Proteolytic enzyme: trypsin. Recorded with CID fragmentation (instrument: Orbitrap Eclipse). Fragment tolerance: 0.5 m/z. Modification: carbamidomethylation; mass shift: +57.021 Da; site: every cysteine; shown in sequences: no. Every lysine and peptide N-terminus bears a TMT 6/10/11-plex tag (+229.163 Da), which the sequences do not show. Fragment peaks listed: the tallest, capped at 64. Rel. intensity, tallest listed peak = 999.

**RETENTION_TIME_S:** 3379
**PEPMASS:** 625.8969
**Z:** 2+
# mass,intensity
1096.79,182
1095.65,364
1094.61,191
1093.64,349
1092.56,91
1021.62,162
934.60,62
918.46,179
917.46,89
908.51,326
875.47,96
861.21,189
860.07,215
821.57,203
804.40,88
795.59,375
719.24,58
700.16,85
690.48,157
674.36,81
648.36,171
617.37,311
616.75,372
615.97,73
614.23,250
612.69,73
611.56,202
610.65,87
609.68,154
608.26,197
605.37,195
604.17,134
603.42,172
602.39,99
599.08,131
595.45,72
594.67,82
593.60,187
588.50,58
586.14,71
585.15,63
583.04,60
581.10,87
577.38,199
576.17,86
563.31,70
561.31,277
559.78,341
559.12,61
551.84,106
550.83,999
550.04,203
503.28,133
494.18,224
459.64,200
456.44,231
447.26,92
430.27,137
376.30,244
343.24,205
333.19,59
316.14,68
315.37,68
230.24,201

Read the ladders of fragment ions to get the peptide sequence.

The precursor, m/z 625.8969 with charge state 2+, has neutral mass 1249.779 Da.

Starting from water plus a proton (19.018), the y series reads from the C-terminus:
y1 376.30: +357.28 = K(+229.16)
y2 447.26: +70.96 = A
y3 561.31: +114.05 = N
y4 648.36: +87.05 = S
y5 795.59: +147.23 = F
y6 908.51: +112.92 = L/I
Taking the last y ion from MH+ leaves 342.28 = L/I with the terminal +229.16

b ions read from the N-terminal end; the starting point is a proton (1.007):
b1 343.24: +342.23 = L/I with the terminal +229.16
b2 456.44: +113.20 = L/I
b3 603.42: +146.98 = F
b4 690.48: +87.06 = S
b5 804.40: +113.92 = N
b6 875.47: +71.07 = A
Going from the last b ion to the whole peptide (MH+ minus water): 357.31 = K(+229.16)

So the match is LIFSNAK, and its mass works out to 1249.780 Da. Telling L from I takes more than these masses.

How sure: 0.99
What each peak is: 376.30 (y1) | 447.26 (y2) | 561.31 (y3) | 648.36 (y4) | 795.59 (y5) | 908.51 (y6) | 343.24 (b1) | 456.44 (b2) | 603.42 (b3) | 690.48 (b4) | 804.40 (b5) | 875.47 (b6) | 430.27 (y2-17) | 315.37 (a1) | 616.75 (parent-18(2+))